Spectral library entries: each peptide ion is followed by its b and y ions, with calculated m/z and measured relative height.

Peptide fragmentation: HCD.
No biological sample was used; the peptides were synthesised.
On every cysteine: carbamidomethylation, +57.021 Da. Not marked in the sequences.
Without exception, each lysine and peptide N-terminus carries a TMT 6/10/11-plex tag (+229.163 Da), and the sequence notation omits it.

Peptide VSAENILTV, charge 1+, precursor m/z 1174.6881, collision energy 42
219.134(2) [y_2]
329.239(84) [b_1]
416.271(90) [b_2]
487.308(52) [b_3]
616.350(100) [b_4]
730.393(94) [b_5]
843.477(8) [b_6]
956.561(1) [b_7]

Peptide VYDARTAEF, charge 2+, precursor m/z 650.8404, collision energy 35
166.086(12) [y_1]
295.129(2) [y_2]
312.161(3) [y_5^2+]
329.239(25) [b_1]
417.737(13) [b_5^2+]
468.261(2) [b_6^2+]
492.302(11) [b_2]
503.780(4) [b_7^2+]
568.301(16) [b_8^2+]
607.329(100) [b_3]
623.315(2) [y_5]
678.366(9) [b_4]
694.352(90) [y_6]
809.379(4) [y_7]
972.442(13) [y_8]

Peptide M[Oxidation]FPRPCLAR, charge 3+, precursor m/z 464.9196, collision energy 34
175.119(68) [y_1]
246.156(8) [y_2]
308.665(34) [y_5^2+]
359.240(9) [y_3]
377.206(14) [b_1]
386.716(3) [y_6^2+]
389.218(11) [b_4^2+]
435.242(31) [y_7^2+]
508.777(24) [y_8^2+]
517.759(11) [b_6^2+]
519.271(15) [y_4]
524.274(21) [b_2]
574.301(10) [b_7^2+]
609.820(17) [b_8^2+]
616.324(100) [y_5]

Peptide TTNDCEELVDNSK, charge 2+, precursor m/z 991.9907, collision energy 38
331.218(40) [b_1]
376.276(43) [y_1]
432.266(21) [b_2]
463.308(41) [y_2]
546.308(17) [b_3]
577.351(100) [y_3]
661.335(86) [b_4]
692.378(49) [y_4]
791.446(23) [y_5]
821.366(13) [b_5]
904.530(19) [y_6]
950.409(22) [b_6]
1033.573(9) [y_7]
1079.451(44) [b_7]
1162.615(5) [y_8]
1192.535(23) [b_8]
1291.604(9) [b_9]
1322.646(10) [y_9]
1406.631(15) [b_10]
1437.673(3) [y_10]
1520.674(2) [b_11]
1652.764(2) [y_12]

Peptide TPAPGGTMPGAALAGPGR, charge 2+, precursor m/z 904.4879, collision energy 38
175.119(15) [y_1]
329.193(10) [y_3]
331.218(100) [b_1]
386.215(14) [y_4]
433.746(2) [y_10^2+]
457.252(11) [y_5]
499.308(34) [b_3]
570.336(6) [y_6]
641.373(6) [y_7]
653.382(2) [b_5]
655.338(15) [y_15^2+]
710.403(5) [b_6]
712.410(4) [y_8]
769.432(7) [y_9]
811.451(11) [b_7]
866.484(53) [y_10]
942.492(12) [b_8]
997.525(9) [y_11]
1098.572(5) [y_12]
1155.594(6) [y_13]
1167.603(3) [b_11]
1212.615(10) [y_14]
1238.640(3) [b_12]
1309.668(41) [y_15]
1380.705(6) [y_16]
1477.758(48) [y_17]

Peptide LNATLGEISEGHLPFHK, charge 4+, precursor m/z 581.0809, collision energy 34
257.171(7) [y_2^2+]
343.254(6) [b_1]
355.545(6) [y_7^3+]
376.276(26) [y_1]
379.232(9) [y_4^2+]
427.570(13) [y_9^3+]
435.774(15) [y_5^2+]
457.297(10) [b_2]
465.264(11) [y_10^3+]
504.303(5) [y_6^2+]
513.335(13) [y_2]
528.334(34) [b_3]
532.814(20) [y_7^2+]
597.335(17) [y_8^2+]
629.382(83) [b_4]
640.851(97) [y_9^2+]
660.403(5) [y_3]
697.393(36) [y_10^2+]
742.466(19) [b_5]
757.456(100) [y_4]
761.914(10) [y_11^2+]
790.425(56) [y_12^2+]
799.488(28) [b_6]
846.967(12) [y_13^2+]
870.540(10) [y_5]
928.530(49) [b_7]

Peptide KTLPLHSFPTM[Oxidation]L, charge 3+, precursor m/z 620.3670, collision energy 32
132.102(3) [y_1]
279.137(40) [y_2]
294.218(4) [b_1^2+]
344.742(6) [b_2^2+]
380.185(11) [y_3]
401.284(35) [b_3^2+]
449.810(9) [b_4^2+]
477.238(62) [y_4]
506.352(70) [b_5^2+]
574.881(80) [b_6^2+]
587.428(3) [b_1]
618.397(100) [b_7^2+]
624.306(5) [y_5]
688.476(5) [b_2]
691.932(35) [b_8^2+]
740.458(2) [b_9^2+]
790.982(4) [b_10^2+]
801.560(13) [b_3]
1011.697(16) [b_5]
1148.756(1) [b_6]

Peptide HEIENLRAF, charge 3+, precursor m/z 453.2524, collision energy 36
166.086(5) [y_1]
184.118(11) [b_1^2+]
237.123(3) [y_2]
248.639(18) [b_2^2+]
305.182(3) [b_3^2+]
367.229(86) [b_1]
369.703(2) [b_4^2+]
393.224(9) [y_3]
426.724(2) [b_5^2+]
496.272(100) [b_2]
506.309(19) [y_4]
561.317(2) [b_7^2+]
609.356(9) [b_3]
620.352(40) [y_5]
738.398(3) [b_4]
749.394(52) [y_6]
852.441(2) [b_5]
862.478(7) [y_7]
991.521(1) [y_8]

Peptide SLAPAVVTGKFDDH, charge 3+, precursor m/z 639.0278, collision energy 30
156.077(66) [y_1]
271.104(46) [y_2]
386.131(11) [y_3]
430.286(9) [b_2]
474.243(27) [y_6^2+]
501.323(57) [b_3]
524.767(57) [y_7^2+]
533.199(14) [y_4]
574.301(42) [y_8^2+]
598.376(9) [b_4]
669.413(97) [b_5]
691.942(27) [b_10^2+]
707.880(15) [y_11^2+]
765.476(14) [b_11^2+]
768.482(97) [b_6]
822.990(63) [b_12^2+]
867.550(22) [b_7]
880.503(100) [b_13^2+]
947.478(39) [y_6]
1048.526(65) [y_7]
1147.594(24) [y_8]

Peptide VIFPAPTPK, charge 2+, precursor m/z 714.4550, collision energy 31
329.239(54) [b_1]
336.218(3) [y_4^2+]
376.276(2) [y_1]
420.263(5) [y_6^2+]
442.323(69) [b_2]
473.328(58) [y_2]
493.797(8) [y_7^2+]
574.376(2) [y_3]
589.391(97) [b_3]
671.429(58) [y_4]
686.444(4) [b_4]
742.466(12) [y_5]
757.481(24) [b_5]
839.519(100) [y_6]
955.581(13) [b_7]
986.587(39) [y_7]
1099.671(23) [y_8]

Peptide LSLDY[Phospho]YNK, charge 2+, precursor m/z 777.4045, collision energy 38
343.254(86) [b_1]
376.276(57) [y_1]
430.286(68) [b_2]
490.319(40) [y_2]
543.370(22) [b_3]
653.382(29) [y_3]
658.397(100) [b_4]
896.412(41) [y_4]
901.427(18) [b_5]
1011.439(19) [y_5]
1064.490(12) [b_6]
1124.523(16) [y_6]
1178.533(14) [b_7]
1211.555(31) [y_7]